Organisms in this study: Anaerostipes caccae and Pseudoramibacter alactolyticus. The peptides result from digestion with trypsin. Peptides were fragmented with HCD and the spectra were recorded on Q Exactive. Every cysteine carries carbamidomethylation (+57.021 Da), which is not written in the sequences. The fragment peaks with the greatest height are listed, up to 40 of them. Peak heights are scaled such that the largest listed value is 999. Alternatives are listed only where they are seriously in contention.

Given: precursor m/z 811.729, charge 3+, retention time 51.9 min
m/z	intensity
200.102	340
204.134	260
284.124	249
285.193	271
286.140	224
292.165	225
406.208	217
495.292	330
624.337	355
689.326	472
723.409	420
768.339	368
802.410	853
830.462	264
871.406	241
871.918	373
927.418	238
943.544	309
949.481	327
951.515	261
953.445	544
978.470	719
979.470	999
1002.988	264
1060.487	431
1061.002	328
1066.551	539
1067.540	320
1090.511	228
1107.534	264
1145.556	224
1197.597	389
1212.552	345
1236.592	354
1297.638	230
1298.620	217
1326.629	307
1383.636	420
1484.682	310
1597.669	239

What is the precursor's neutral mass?
The value is 2432.165 Da, the product of (m/z − 1.00728) and 3.

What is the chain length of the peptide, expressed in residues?
21 residues in total.

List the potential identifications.
KYNPADIFTGEMDDLVEYKGK
ID confidence: secure

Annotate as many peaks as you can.
m/z 802.410: b7
m/z 1066.551: y9
m/z 689.326: b6
m/z 1383.636: y12
m/z 723.409: y6
m/z 1197.597: y10
m/z 624.337: y5
m/z 1236.592: b11
m/z 495.292: y4
m/z 949.481: b8
m/z 1484.682: y13
m/z 1326.629: y11
m/z 1107.534: b10
m/z 951.515: y8
m/z 204.134: y2
m/z 284.124: int PAD
m/z 1597.669: b14
m/z 1090.511: b10-NH3
m/z 292.165: b2
m/z 406.208: b3

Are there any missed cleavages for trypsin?
Missed cleavages: 2; C-terminal to K1 and K19.